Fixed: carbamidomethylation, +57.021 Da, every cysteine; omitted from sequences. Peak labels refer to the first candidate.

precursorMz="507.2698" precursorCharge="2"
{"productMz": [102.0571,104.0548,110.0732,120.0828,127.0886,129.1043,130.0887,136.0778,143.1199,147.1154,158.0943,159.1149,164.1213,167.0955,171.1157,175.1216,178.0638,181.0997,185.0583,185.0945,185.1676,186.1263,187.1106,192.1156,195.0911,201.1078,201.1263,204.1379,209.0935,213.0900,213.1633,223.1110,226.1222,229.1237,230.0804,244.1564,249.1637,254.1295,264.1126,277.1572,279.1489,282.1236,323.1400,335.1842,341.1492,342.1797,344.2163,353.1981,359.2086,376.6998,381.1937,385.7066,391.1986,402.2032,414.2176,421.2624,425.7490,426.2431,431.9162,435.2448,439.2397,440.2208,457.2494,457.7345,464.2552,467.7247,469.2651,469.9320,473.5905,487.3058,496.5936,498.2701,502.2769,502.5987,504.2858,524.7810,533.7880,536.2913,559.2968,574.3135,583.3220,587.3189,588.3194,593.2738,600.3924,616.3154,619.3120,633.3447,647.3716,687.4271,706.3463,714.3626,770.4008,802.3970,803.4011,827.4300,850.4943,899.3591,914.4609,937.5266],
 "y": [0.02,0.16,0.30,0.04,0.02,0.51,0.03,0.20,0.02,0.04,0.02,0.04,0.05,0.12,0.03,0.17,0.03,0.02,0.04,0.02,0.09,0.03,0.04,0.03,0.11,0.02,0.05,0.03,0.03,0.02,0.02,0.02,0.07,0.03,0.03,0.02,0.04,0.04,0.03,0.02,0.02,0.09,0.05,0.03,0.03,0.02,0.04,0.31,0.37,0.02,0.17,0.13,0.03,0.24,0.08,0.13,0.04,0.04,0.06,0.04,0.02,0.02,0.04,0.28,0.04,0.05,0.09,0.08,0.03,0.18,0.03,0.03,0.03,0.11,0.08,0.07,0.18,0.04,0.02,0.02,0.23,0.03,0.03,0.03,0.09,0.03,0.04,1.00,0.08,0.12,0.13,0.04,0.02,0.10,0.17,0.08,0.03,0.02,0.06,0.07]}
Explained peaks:
- y1 +R, 175.1216
- y3 +FV, 421.2624
- y4 +D, 536.2913
- y5 +P, 633.3447
- y6 +H, 770.4008
- y6++, 385.7066
- y7 +G, 827.4300
- y7++, 414.2176
- y8 +S, 914.4609
- y8++, 457.7345
- b2 +VS, 187.1106
- b4 +GH, 381.1937
- b6 +PD, 593.2738
- y1-NH3, 158.0943
- y5-NH3, 616.3154
- y6-H2O++, 376.6998
- b3-H2O, 226.1222
- a2, 159.1149
- a4, 353.1981
- int SGH-H2O, 264.1126
- int SGH, 282.1236
- H immonium, 110.0732
- F immonium, 120.0828
Best match: VSGHPDFVR, probability 99%
PTMs: none
Formula: C45H68N14O13
Monoisotopic mass: 1012.5090 Da
Matched intensity: 38%
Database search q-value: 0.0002
Source protein: Probable butyrate kinase (buk, A0A2X0QIZ3)
Residues: 152-160
Protein's organism: Brochothrix thermosphacta
Neutral mass: 1012.525 Da

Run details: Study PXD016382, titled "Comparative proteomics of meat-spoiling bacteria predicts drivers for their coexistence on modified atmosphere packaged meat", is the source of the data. The sample: material: bacterial cells; medium: meat simulation medium; time: exponential growth phase. Protease for the digest: trypsin. Instrument and fragmentation method: Q Exactive HF-X, HCD.